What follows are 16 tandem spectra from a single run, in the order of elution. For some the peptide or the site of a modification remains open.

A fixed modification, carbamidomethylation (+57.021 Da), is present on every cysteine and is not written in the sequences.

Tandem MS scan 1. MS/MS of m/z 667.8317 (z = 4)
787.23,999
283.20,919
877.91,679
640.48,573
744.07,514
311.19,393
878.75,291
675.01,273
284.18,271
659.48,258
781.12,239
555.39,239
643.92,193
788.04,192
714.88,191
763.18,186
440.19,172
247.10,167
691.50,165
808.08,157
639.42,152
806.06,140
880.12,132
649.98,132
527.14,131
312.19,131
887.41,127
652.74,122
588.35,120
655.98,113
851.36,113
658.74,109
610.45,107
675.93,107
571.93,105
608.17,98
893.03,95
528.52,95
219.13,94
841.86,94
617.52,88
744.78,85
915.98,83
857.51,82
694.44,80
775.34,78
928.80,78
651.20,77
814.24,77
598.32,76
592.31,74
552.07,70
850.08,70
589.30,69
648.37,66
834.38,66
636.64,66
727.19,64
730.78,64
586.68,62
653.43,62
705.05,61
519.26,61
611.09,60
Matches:
  FYESAEIVELHHPN[+0.9840]KVDAPSGTAR | likely
Annotation: a2 283.20, b2 311.19, b3 440.19, b4 527.14, y6 588.35, b5 598.32, y7 659.48, y20(3+) 714.88, b6 727.19, y14(2+) 744.78, b14(2+) 834.38

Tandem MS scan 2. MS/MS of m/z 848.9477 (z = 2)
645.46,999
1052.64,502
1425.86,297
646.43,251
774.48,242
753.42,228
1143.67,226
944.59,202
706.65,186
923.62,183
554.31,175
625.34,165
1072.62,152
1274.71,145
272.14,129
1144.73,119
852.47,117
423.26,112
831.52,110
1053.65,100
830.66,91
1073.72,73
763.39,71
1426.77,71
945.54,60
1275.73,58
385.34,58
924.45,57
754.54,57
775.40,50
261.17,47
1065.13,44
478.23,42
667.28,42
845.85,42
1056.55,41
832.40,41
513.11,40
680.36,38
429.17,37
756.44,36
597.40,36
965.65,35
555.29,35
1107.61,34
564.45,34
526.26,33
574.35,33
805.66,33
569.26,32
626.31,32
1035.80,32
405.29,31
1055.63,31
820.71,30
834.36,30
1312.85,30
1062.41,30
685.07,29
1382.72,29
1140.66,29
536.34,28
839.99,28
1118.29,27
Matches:
  TAIHMAQVAEPYIPR | confident
Share of listed intensity explained: 82%
Bond coverage: 10 of 14
Protein: Uridylate kinase (pyrH, U1FFM1)
Peptide ends: one end was not made by the enzyme
Annotation: y2 272.14, y3 385.34, b4-H2O 405.29, b4 423.26, a5 526.26, b5-H2O 536.34, b5 554.31, b5 13C 555.29, a6 597.40, b6 625.34, b6 13C 626.31, y5 645.46, y5 13C 646.43, y12(2+) 706.65, b7 753.42, b7 13C 754.54, y6-H2O 756.44, y6 774.48, y6 13C 775.40, precursor-H2O(2+) 839.99, b8 852.47, b9 923.62, b9 13C 924.45, y8 944.59, y8 13C 945.54, b10 1052.64, b10 13C 1053.65, y9-NH3 1055.63, y9 1072.62, y9 13C 1073.72, y10 1143.67, y10 13C 1144.73, y11 1274.71, y11 13C 1275.73, b13 1425.86, b13 13C 1426.77

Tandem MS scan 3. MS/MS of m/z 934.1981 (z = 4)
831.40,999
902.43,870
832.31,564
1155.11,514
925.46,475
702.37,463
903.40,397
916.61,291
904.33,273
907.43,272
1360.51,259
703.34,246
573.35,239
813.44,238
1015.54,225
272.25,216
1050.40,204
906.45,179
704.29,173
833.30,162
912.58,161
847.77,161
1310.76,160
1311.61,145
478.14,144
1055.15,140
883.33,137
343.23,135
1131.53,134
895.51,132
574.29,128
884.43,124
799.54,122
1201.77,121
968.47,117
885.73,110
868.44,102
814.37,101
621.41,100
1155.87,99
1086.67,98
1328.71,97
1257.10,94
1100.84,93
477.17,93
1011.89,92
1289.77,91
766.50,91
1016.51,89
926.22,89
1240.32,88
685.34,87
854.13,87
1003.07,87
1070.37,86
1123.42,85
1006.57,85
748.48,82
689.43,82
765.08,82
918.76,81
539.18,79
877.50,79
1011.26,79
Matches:
  FTGDTTAAGIDPQPTRQDKDELFAAALAEEDDAPR with an M+1 precursor | likely
  FTGDTTAAGIDPQPTRQ[+0.9840]DKDELFAAALAEEDDAPR | unlikely
Either deamidation, or the instrument picked a heavier isotope.
Annotation (best match): y2 272.25, y3 343.23, y5 573.35, y6-NH3 685.34, y6 702.37, y6 13C 703.34, y7-H2O 813.44, y7 831.40, y7 13C 832.31, y8 902.43, y8 13C 903.40, b29(3+) 1011.26, y9 1015.54, y9 13C 1016.51, b21(2+) 1123.42

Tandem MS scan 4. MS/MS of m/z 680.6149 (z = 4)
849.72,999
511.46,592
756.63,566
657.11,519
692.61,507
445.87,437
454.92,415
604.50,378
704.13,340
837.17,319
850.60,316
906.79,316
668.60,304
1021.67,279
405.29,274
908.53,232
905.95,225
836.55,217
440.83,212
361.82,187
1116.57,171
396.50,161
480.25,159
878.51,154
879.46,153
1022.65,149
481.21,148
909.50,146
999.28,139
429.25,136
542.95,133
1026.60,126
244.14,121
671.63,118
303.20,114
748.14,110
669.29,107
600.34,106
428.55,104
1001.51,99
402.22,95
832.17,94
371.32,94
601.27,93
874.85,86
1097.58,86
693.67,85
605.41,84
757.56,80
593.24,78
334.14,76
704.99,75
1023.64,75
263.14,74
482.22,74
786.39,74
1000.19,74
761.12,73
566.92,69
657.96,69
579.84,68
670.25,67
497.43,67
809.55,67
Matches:
  DRAHLESVLWQAIDIDDRPTVIR with an M+1 precursor | probable
Share of listed intensity explained: 58%
Bond coverage: 13 of 22
Protein: 1-deoxy-D-xylulose-5-phosphate synthase (dxs, U1FGB3)
Annotation: a2 244.14, b6(2+) 361.82, y6(2+) 371.32, b7(2+) 405.29, b8(2+) 454.92, b4 480.25, b9(2+) 511.46, y9(2+) 542.95, y14(3+) 566.92, b5 593.24, y10(2+) 600.34, b10(2+) or y15(3+) 604.50, y11(2+) 657.11, b11(2+) 668.60, y12(2+) 692.61, b12(2+) 704.13, y13(2+) 756.63, y14(2+) 849.72, b15(2+) 874.85, y15(2+) 905.95, b8 908.53, b8 13C 909.50, y17(2+) 999.28, b9 1021.67, b9 13C 1022.65

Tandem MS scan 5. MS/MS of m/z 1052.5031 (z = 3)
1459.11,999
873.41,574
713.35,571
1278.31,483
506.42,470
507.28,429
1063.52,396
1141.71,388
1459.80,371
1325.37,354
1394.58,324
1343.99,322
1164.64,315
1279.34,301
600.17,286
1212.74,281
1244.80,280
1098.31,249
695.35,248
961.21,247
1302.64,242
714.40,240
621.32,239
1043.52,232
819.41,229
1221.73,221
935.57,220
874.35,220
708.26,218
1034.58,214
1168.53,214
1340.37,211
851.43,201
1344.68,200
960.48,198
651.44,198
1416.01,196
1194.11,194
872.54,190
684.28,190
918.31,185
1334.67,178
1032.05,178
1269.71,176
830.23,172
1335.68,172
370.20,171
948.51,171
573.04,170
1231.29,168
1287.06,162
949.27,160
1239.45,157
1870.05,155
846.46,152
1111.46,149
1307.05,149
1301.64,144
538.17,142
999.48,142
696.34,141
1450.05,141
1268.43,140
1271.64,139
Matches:
  THMVMLCSPNN[+0.9840]PTGTVLHTDEVVDFLAR | possible
  THMVMLCSPN[+0.9840]NPTGTVLHTDEVVDFLAR | unlikely
  THMVMLCSPNNPTGTVLHTDEVVDFLAR with an M+1 precursor | unlikely
Annotation (best match): b3 370.20, y4 506.42, b5 600.17, y5 621.32, y11(2+) 651.44, b6-H2O 695.35, b6-H2O 13C 696.34, b6 713.35, b6 13C 714.40, y7 819.41, b7 873.41, b7 13C 874.35, y17(2+) 935.57, y8 948.51, b8 960.48, y9 1063.52, y21(2+) 1141.71, y10 1164.64, b11-H2O or b23(2+) 1268.43, y23(2+) 1278.31, y11 1301.64, b24(2+) 1325.37, y24(2+) 1343.99, y26(2+) 1459.11, y17 1870.05

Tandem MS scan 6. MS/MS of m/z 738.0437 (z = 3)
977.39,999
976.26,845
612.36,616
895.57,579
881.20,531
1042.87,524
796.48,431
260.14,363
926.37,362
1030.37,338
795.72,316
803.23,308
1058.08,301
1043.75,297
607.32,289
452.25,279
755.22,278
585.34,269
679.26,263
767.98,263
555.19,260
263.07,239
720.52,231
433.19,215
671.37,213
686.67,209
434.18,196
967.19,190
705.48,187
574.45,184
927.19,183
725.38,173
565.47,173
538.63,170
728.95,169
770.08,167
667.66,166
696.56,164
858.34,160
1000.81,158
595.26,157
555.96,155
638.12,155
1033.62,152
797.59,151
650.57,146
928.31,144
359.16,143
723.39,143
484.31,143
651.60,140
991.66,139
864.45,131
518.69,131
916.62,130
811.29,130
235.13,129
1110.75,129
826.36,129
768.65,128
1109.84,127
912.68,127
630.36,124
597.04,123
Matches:
  PGPSLIIAYSHCIAHGYDLK | confident
Share of listed intensity explained: 28%
Bond coverage: 10 of 19
Peptide ends: one end was not made by the enzyme
Annotation: y2 260.14, b5 452.25, b6 565.47, y5 595.26, y10(2+) 607.32, b13-H2O(2+) 696.56, b13(2+) 705.48, y13(2+) 767.98, y7 803.23, y15(2+) 881.20, y8 916.62, b18(2+) 977.39, b19(2+) 1033.62, y19(2+) 1058.08

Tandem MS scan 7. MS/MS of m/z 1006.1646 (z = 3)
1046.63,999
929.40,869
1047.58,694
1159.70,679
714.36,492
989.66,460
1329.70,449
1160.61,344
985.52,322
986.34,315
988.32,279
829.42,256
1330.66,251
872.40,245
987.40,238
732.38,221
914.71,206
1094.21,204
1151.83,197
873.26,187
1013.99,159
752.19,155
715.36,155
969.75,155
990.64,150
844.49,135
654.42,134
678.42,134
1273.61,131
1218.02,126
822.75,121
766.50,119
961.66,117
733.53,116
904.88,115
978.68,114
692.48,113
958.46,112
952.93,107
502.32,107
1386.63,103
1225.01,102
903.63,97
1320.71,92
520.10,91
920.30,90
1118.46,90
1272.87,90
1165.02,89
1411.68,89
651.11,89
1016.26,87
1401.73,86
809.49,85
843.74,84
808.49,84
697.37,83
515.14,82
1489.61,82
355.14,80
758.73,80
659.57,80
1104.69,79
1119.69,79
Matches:
  IDLPGAEPDKHAEEIAGIIGCDPDDVLR with an M+1 precursor | probable
Share of listed intensity explained: 55%
Bond coverage: 10 of 27
Protein: Elongation factor 4 (lepA, U1FA64)
Annotation: y4 502.32, y6 714.36, y6 13C 715.36, b14(2+) 752.19, b15(2+) 808.49, y7 829.42, b17(2+) 872.40, b18-H2O(2+) 920.30, b18(2+) 929.40, b19(2+) 985.52, y8 989.66, b20(2+) 1013.99, y9 1046.63, y9 13C 1047.58, b21(2+) 1094.21, b22(2+) or y21-H2O(2+) 1151.83, y10 1159.70, y11 1272.87, y12 1329.70, y12 13C 1330.66

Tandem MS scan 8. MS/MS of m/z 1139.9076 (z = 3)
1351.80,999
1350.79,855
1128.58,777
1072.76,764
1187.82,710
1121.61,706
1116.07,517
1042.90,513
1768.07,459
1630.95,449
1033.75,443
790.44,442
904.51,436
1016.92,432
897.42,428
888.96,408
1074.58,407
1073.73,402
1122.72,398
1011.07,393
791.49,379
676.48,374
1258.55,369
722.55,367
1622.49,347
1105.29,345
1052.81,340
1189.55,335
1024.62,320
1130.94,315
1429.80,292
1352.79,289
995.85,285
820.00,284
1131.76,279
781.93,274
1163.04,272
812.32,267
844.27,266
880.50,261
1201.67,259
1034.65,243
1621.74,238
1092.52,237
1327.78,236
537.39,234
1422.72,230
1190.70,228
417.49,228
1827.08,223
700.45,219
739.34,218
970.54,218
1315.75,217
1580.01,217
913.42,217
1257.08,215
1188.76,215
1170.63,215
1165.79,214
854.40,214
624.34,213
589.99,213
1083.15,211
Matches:
  LKPHSTTTNAGWQQVGMEVYGGGLLN[+0.9840]SWLDR with an M+1 precursor | likely
  LKPHSTTTNAGWQQVGMEVYGGGLLNSWLDR with an M+2 precursor | unlikely
Either deamidation, or the instrument picked a heavier isotope.
Protein: M18 family aminopeptidase (L860_09805, A0A9X5LTC3)
Annotation (best match): y5 676.48, b22(3+) 781.93, y6 791.49, b16(2+) 854.40, y7 904.51, b19-H2O(2+) 1024.62, b19(2+) 1033.75, y9 1074.58, y11-H2O 1170.63, y11 1188.76, b24(2+) 1257.08, y12 1351.80, y12 13C 1352.79, b13 1422.72, y14 or y29-NH3(2+) 1580.01, b30(2+) 1621.74, y16 1768.07

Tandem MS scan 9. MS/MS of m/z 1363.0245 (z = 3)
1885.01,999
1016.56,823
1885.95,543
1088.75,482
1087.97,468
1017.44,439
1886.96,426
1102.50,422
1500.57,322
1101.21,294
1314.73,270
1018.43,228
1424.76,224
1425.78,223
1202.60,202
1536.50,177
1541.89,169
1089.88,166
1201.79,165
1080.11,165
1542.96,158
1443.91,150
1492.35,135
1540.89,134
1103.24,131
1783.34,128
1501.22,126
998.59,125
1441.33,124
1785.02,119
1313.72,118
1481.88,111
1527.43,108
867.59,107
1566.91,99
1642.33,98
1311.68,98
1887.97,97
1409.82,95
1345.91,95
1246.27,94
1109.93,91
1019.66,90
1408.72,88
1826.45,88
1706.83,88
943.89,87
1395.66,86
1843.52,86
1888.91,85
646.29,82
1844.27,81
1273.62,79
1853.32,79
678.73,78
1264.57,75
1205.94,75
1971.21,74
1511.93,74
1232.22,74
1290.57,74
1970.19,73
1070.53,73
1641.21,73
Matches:
  EKN[+0.9840]EGHGVEEAMIATGEFGKETTVVQLLAPLGEDSTIGK with an M+1 precursor | possible
  EKNEGHGVEEAMIATGEFGKETTVVQLLAPLGEDSTIGK with an M+2 precursor | unlikely
Either deamidation, or the instrument picked a heavier isotope.
Protein: Methylmalonyl-CoA epimerase (H641_01898, U1FEA6)
Annotation (best match): y10-H2O 998.59, y10 1016.56, y10 13C 1017.44, y11-NH3 1070.53, y11 1087.97, b24-H2O(2+) 1264.57, b24(2+) 1273.62, y13 1313.72, b13-NH3 1408.72, b13-NH3 13C 1409.82, y14-NH3 1424.76, b27(2+) 1443.91, b28(2+) 1500.57, y15 1540.89, b31(2+) 1641.21, y38-H2O(2+) 1970.19

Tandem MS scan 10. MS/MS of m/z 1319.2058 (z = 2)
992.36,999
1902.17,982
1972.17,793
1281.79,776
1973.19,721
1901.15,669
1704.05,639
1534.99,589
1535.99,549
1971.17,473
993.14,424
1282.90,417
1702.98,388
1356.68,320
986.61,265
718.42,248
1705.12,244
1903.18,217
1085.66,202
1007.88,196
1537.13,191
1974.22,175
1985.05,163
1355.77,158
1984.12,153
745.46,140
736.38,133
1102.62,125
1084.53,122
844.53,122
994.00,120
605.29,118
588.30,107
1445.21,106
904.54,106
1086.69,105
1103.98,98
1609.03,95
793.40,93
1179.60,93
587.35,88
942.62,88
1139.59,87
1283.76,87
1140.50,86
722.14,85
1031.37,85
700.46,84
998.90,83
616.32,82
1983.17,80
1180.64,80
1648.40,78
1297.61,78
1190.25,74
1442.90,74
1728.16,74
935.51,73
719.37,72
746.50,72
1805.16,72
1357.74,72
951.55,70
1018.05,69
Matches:
  TFESSALPTPAPGVPVLQVEDLNVR with an M+1 precursor | probable
Share of listed intensity explained: 36%
Bond coverage: 9 of 24
Protein: Peptide ABC transporter ATP-binding protein (L860_01360, A0A9X5LW88)
Annotation: b6-H2O 605.29, y5 616.32, b7-H2O 718.42, b7-H2O 13C 719.37, b7 736.38, y6 745.46, y6 13C 746.50, y7 844.53, y19(2+) 1007.88, b11-H2O 1084.53, y9 1085.66, b11 1102.62, y11 1281.79, y11 13C 1282.90, b14 1355.77, y14 1534.99, y14 13C 1535.99, y16 1702.98, y18 1901.15

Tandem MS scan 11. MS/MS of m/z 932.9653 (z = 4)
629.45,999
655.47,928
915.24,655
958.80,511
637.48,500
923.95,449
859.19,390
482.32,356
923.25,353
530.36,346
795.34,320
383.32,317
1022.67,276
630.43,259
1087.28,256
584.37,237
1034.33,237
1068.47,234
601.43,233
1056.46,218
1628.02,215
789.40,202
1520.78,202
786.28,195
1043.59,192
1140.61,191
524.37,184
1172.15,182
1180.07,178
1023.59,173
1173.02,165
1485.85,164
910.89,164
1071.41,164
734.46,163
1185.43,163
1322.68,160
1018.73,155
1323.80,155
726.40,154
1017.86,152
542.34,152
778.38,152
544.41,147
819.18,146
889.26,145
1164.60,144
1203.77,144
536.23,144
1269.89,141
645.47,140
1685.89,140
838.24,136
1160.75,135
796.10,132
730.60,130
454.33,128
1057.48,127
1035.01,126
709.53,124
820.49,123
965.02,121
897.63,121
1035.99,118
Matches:
  LVVGLFPSDDPETNAEQAQQWLQDHPEAPGGLIR with an M+1 precursor | unlikely
  LVVGLFPSDDPETN[+0.9840]AEQAQQWLQDHPEAPGGLIR | unlikely
  LVVGLFPSDDPETNAEQAQQ[+0.9840]WLQDHPEAPGGLIR | unlikely
  LVVGLFPSDDPETNAEQAQ[+0.9840]QWLQDHPEAPGGLIR | unlikely
Annotation (best match): y3-H2O 383.32, a5 454.33, b5 482.32, a6 601.43, b6 629.45, b6 13C 630.43, y12(2+) 645.47, b7 726.40, y22(3+) 820.49, y15(2+) 859.19, y16(2+) 923.25, y17(2+) 958.80, y18(2+) 1022.67, b10 1043.59, y19(2+) 1087.28, b11 1140.61, y21(2+) 1180.07

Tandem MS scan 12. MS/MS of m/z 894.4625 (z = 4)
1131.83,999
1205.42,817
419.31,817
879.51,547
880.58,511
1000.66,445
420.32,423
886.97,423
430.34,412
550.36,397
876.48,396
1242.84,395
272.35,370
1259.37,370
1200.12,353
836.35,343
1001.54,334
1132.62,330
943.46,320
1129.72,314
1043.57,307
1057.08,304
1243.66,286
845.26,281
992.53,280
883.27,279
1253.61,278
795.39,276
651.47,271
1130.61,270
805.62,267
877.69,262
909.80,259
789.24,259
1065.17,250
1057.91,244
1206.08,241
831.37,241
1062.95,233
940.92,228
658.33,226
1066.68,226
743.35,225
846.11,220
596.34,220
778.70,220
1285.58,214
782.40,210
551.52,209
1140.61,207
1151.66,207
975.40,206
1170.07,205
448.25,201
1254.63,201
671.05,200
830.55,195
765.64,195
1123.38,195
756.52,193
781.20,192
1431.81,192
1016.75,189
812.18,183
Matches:
  GFDAGPGYAGLVAGDIDLITDGWLPLTHADYVKR with an M+1 precursor | possible
Annotation: b5 448.25, y13(2+) 778.70, y20(3+) 781.20, b17(2+) 789.24, b9 836.35, b20-H2O(2+) or y16(2+) 943.46, y18(2+) 1057.08, b23(2+) 1131.83, y21(2+) 1200.12

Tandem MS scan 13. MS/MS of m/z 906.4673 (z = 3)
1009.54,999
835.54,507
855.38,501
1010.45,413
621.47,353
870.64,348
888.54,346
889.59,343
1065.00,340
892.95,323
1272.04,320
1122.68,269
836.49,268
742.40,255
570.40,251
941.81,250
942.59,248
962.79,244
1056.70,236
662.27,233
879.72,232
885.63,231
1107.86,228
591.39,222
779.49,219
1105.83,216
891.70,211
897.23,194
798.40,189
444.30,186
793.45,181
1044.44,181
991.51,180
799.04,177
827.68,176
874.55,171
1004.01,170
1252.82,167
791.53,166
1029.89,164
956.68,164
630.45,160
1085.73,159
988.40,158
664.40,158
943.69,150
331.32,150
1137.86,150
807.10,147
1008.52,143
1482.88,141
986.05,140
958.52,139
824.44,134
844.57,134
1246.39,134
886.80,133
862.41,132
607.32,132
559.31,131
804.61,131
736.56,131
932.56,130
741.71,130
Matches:
  VLPVVLDVGTDNMELLN[+0.9840]DDGYLGVR | probable
Share of listed intensity explained: 39%
Bond coverage: 13 of 24
Annotation: y3 331.32, y4 444.30, y5 607.32, b6 621.47, y6 664.40, b7 736.56, y7 779.49, b15(2+) 798.40, b8 835.54, b8 13C 836.49, b16(2+) 855.38, b9-H2O 874.55, y18(2+) or y9-H2O 991.51, y9 1009.54, y9 13C 1010.45, y20(2+) 1105.83, y10 1122.68, b21(2+) 1137.86, b24(2+) 1272.04, b14 1482.88

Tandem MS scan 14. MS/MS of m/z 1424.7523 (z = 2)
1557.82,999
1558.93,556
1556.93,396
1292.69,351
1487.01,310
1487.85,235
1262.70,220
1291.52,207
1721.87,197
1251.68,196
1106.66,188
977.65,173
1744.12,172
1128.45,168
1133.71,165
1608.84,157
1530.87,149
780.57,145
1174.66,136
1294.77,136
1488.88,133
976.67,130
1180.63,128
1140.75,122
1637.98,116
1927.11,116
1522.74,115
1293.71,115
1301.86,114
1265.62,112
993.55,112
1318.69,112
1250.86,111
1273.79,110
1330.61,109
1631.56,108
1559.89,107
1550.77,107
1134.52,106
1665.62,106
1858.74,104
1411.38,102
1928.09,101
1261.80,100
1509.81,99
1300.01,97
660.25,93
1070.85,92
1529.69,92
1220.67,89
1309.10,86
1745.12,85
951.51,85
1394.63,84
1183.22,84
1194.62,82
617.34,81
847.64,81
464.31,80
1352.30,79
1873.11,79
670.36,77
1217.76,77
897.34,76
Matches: no peptide assigned

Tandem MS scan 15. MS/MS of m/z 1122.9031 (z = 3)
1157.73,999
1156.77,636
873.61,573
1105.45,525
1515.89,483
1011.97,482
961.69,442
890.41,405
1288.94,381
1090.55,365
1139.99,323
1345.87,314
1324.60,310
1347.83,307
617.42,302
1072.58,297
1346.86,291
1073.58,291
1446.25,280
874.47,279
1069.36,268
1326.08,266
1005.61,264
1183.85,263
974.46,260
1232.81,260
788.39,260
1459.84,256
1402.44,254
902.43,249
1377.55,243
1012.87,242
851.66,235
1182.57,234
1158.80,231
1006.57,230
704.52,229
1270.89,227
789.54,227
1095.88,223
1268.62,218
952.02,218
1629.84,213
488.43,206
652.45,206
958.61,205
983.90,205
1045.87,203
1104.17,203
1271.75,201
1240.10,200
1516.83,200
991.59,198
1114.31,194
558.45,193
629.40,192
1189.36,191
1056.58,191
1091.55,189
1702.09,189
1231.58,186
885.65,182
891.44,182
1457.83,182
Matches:
  SFELAN[+0.9840]GAVTVAAITSCTNTSNPSVMIAAGLVAK | likely
Annotation: y6 558.45, y7 629.40, y9 873.61, y9 13C 874.47, b9 890.41, b9 13C 891.44, b10-NH3 974.46, b10 991.59, b20(2+) 1005.61, y20(2+) 1011.97, b11-H2O 1072.58, b11 1090.55, b11 13C 1091.55, y12 1156.77, b13 1232.81, y13 1270.89, y13 13C 1271.75, y26(2+) 1288.94, y27(2+) 1324.60, b14 1345.87, b14 13C 1346.86, b16-H2O 1515.89, b16-H2O 13C 1516.83

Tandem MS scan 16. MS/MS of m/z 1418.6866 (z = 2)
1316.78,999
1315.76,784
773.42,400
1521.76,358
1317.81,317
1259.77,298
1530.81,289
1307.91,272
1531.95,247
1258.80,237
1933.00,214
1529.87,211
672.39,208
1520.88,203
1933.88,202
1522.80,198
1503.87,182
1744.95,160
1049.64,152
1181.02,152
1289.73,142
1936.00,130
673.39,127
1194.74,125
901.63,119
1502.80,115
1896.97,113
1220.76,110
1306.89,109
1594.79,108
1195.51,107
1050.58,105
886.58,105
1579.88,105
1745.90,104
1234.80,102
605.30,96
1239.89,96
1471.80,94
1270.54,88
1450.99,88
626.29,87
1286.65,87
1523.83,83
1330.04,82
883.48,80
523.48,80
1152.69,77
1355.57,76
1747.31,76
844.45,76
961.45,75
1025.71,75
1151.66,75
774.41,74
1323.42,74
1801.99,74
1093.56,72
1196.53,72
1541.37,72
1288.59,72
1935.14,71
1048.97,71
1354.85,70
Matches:
  VVATAYADLGMDVDVGPLFQ[+0.9840]TPEEAAR | possible
Annotation: b6 605.30, y6 672.39, y7 773.42, y7 13C 774.41, b9-H2O 886.58, y9 1049.64, y9 13C 1050.58, y11 1259.77, b13-H2O 1288.59, y12 1316.78, y12 13C 1317.81, b15-H2O 1502.80, b15 1520.88, y14 1530.81, y14 13C 1531.95, y16 1744.95, y16 13C 1745.90, y18 1933.00, y18 13C 1933.88, b19 1935.14

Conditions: Sampled organism(s): Cutibacterium granulosum DSM 20700. Proteins were proteolysed with trypsin. Instrument: Orbitrap Fusion Lumos; fragmentation: CID. Fragment tolerance: 0.5 m/z.